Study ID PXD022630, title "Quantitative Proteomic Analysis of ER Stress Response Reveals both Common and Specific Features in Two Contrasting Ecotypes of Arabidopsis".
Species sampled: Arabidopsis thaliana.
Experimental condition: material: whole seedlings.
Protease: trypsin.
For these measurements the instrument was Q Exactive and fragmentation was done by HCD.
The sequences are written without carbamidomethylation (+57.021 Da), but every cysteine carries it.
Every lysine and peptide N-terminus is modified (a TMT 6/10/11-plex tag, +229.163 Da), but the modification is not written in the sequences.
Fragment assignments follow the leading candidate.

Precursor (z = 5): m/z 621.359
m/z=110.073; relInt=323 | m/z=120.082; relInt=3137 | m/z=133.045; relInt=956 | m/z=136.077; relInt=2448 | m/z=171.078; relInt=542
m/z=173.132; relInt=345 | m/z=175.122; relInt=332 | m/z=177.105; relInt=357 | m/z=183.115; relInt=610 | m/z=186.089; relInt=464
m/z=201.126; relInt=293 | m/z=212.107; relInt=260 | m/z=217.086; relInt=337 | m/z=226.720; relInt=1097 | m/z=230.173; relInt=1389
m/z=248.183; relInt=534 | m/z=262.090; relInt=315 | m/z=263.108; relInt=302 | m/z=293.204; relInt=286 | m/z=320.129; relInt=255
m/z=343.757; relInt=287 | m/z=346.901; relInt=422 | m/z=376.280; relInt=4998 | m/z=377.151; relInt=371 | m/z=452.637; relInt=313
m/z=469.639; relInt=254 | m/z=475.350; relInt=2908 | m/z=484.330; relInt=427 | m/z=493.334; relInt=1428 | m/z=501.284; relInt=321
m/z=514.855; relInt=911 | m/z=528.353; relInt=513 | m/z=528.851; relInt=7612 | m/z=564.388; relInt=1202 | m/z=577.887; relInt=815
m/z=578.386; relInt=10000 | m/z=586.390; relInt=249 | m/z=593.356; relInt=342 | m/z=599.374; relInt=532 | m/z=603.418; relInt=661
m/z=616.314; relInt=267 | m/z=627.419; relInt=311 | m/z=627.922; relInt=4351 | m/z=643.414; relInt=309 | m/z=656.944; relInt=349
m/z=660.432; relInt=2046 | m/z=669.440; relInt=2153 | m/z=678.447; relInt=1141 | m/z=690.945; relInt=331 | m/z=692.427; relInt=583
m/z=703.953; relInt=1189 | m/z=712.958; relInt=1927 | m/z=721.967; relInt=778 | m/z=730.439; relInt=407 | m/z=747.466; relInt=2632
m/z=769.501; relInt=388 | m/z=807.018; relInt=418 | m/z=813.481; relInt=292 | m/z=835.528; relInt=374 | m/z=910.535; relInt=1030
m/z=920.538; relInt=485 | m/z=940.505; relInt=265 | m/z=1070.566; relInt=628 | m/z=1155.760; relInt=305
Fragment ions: 376.280 -> y1 | 475.350 -> y2 | 603.418 -> y3 | 660.432 -> y4 | 747.466 -> y5 | 910.535 -> y6 | 1070.566 -> y7 | 343.757 -> b2++ | 493.334 -> b5++ | 528.851 -> b6++ | 1155.760 -> b7 | 578.386 -> b7++ | 627.922 -> b8++ | 678.447 -> b9++ | 721.967 -> b10++ | 807.018 -> b12++ | 835.528 -> b13++ | 586.390 -> y3-NH3 | 643.414 -> y4-NH3 | 730.439 -> y5-NH3 | 484.330 -> b5-H2O++ | 669.440 -> b9-H2O++ | 712.958 -> b10-H2O++ | 769.501 -> b11-H2O++ | 173.132 -> VT-CO internal | 183.115 -> VT-H2O internal | 186.089 -> GQ internal | 201.126 -> VT internal | 217.086 -> DT internal | 262.090 -> TC internal | 263.108 -> FD internal | 320.129 -> GFD internal | 377.151 -> GGFD internal | 120.082 -> imm(F) | 133.045 -> imm(C(cam)) | 136.077 -> imm(Y) | 230.173 -> whole tag
Best hit: VKPTTAVVTSLGGFDTCYSGQVK - 99%
Mods: only the fixed ones
Formula: C130[13C]12H231N30[15N]3O41S
Calculated mass: 3101.7040 Da
Intensity explained: 81%
Bond coverage: 16 of 22
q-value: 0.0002
Measured neutral mass: 3101.759 Da